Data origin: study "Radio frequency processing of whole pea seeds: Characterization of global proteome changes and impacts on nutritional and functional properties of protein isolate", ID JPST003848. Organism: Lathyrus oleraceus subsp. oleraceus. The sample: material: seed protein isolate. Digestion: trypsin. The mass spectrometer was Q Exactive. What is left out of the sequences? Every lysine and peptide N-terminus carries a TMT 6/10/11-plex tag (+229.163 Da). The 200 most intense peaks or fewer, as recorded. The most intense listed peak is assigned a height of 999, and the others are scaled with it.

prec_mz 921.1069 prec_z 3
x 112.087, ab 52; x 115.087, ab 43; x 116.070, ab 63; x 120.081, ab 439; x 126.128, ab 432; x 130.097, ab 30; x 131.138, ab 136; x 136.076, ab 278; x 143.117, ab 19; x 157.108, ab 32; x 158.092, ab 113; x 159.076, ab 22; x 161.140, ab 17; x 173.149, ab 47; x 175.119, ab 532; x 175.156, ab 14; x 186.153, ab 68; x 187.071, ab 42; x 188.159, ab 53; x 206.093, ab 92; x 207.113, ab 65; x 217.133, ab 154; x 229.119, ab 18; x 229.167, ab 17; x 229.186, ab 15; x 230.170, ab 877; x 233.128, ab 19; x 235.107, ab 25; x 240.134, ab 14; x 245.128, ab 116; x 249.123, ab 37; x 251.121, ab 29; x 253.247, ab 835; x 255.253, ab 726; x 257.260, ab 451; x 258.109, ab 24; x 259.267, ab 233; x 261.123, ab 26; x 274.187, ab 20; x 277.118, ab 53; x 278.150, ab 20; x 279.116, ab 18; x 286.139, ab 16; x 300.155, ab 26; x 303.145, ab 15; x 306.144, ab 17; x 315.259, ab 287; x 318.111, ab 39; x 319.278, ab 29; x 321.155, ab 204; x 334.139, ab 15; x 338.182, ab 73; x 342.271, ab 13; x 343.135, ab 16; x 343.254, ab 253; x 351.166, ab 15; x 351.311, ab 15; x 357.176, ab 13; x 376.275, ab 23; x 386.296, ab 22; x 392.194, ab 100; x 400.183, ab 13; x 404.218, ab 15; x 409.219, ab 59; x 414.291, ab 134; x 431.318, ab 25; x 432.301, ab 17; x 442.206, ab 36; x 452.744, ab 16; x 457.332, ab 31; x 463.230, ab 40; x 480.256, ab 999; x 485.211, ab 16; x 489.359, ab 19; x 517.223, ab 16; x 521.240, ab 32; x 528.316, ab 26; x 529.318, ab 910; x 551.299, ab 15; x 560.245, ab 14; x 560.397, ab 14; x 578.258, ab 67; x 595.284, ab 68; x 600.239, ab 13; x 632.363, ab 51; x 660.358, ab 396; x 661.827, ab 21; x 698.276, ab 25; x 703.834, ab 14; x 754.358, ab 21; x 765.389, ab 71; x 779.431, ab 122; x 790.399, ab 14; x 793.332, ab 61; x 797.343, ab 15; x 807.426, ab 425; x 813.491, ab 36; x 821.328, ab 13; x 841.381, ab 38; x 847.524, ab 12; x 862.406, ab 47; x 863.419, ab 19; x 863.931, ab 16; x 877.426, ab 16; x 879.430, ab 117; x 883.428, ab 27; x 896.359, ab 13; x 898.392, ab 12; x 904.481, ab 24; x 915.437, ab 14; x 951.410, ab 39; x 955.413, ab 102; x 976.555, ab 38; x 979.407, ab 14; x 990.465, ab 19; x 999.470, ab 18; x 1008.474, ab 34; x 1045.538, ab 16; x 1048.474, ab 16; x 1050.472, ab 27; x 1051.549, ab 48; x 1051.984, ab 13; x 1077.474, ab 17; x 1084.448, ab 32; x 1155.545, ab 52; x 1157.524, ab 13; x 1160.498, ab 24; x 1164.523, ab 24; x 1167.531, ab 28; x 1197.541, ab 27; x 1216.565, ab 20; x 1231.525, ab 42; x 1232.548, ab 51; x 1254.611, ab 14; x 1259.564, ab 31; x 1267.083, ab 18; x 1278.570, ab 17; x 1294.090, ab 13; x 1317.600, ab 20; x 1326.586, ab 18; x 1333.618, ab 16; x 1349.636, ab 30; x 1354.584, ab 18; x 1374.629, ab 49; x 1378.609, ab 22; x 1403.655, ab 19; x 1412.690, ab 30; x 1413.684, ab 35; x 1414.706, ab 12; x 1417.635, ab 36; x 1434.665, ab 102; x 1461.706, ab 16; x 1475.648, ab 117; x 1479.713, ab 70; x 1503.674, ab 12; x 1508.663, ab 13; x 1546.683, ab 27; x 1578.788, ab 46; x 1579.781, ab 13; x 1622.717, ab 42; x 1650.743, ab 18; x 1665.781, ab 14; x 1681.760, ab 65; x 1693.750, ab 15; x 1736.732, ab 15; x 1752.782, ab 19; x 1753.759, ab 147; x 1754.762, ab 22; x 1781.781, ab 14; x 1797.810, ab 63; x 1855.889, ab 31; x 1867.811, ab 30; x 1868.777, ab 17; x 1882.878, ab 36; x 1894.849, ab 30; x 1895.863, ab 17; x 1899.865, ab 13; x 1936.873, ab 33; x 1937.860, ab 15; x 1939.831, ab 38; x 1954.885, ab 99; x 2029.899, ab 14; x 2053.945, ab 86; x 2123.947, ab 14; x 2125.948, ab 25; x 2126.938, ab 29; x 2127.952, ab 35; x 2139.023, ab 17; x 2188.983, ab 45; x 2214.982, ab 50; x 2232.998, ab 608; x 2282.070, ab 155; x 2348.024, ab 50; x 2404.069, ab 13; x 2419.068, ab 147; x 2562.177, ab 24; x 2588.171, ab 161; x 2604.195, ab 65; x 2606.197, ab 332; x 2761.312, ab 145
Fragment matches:
175.119	y1
338.182	y2
409.219	y3
480.256	y4
595.284	y5
765.389	y7
879.430	y8
1008.474	y9
1155.545	y10
1254.611	y11
1412.690	y13
1954.885	y17
2232.998	y19
2348.024	y20
2419.068	y21
343.254	b1
414.291	b2
529.318	b3
660.358	b4
807.426	b5
904.481	b6
1051.549	b7
1349.636	b9
1882.878	b14
2053.945	b16
2282.070	b18
157.108	y1-18
158.092	y1-17
321.155	y2-17
392.194	y3-17
463.230	y4-17
578.258	y5-17
862.406	y8-17
990.465	y9-18
1546.683	y14-17
1693.750	y15-17
1936.873	y17-18
2214.982	y19-18
315.259	a1
386.296	a2
632.363	a4
779.431	a5
915.437	prec-17^3
2761.312	prec
159.076	int(GT)
187.071	int(AD)
207.113	int(AY-28)
217.133	int(FP-28)
229.119	int(ID)
235.107	int(AY)
245.128	int(FP)
249.123	int(FE-28)
251.121	int(MF-28)
258.109	int(DAA)
277.118	int(FE)
279.116	int(MF)
286.139	int(GID)
300.155	int(IDA)
306.144	int(AAY)
318.111	int(ADM)
357.176	int(GIDA)
400.183	int(NGID)
600.239	int(PFFE(+21.98)G)
112.087	imm(R-17)
120.081	imm(F)
136.076	imm(Y)
230.170	cleaved tag
126.128	tag reporter
131.138	tag reporter
1413.684	y13 isotope
1937.860	y17-18 isotope
Call: IADMFPFFEGTVFENGIDAAYR plus a sodium ion in place of a proton (+21.982 Da), site not determined, 0.90
Measured neutral mass: 2760.299 Da